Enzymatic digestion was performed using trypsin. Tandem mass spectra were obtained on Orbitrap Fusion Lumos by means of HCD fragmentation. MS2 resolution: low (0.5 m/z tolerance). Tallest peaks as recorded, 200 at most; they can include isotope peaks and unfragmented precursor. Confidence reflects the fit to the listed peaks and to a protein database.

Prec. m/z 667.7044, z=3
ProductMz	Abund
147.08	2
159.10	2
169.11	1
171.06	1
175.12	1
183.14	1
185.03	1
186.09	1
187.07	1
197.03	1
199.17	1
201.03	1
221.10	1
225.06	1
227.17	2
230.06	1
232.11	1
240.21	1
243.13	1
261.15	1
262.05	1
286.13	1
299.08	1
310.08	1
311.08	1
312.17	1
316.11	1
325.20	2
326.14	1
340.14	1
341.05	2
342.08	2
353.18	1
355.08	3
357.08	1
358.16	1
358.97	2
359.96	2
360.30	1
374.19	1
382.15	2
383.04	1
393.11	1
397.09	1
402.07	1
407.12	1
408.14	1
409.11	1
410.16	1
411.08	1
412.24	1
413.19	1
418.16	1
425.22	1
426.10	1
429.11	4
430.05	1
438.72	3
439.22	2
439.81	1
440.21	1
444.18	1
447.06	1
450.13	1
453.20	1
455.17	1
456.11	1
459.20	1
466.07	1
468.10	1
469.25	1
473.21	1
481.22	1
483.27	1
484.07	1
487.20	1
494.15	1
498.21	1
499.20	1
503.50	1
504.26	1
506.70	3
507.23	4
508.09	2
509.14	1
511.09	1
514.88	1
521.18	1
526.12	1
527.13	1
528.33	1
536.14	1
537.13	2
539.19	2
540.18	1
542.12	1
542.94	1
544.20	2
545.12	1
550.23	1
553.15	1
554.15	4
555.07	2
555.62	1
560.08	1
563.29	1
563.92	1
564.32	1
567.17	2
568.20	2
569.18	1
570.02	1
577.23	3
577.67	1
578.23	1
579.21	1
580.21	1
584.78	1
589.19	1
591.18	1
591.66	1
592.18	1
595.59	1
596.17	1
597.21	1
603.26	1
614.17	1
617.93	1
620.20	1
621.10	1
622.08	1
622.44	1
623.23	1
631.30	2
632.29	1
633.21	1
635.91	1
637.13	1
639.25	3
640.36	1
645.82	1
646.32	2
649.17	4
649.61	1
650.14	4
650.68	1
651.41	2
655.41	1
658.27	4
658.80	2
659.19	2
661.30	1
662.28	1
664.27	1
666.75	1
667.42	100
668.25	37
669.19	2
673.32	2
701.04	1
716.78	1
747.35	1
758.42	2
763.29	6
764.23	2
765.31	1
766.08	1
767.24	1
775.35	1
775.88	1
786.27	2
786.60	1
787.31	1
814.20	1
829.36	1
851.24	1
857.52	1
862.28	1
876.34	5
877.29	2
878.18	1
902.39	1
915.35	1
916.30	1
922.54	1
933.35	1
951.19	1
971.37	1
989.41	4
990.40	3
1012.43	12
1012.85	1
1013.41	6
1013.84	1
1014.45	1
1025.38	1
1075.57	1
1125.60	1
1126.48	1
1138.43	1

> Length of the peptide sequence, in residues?
Residue count: 18.

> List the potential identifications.
HSLAPAWLLPELEALQGR [99%]

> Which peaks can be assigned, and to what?
y9 at 1012.43, b7 at 763.29, b8 at 876.34, y9^2+ at 507.23, b9 at 989.41, b6 at 577.23, b8^2+ at 438.72, b9 M+1 at 990.40, y7 at 786.27, y5 at 544.20, b7 M+1 at 764.23, b7^2+ at 382.15, Imm-W at 159.10, b8 M+1 at 877.29, y6 at 673.32, y10^2+ at 563.29, b4 at 409.11, y8 at 915.35, y2 at 232.11, a2 at 197.03, y4 at 473.21, a3 at 310.08, b2 at 225.06, y10 at 1125.60

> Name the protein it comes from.
FIGNL1-interacting regulator of recombination and mitosis (Firrm, Q3TQQ9), residues 875 to 892.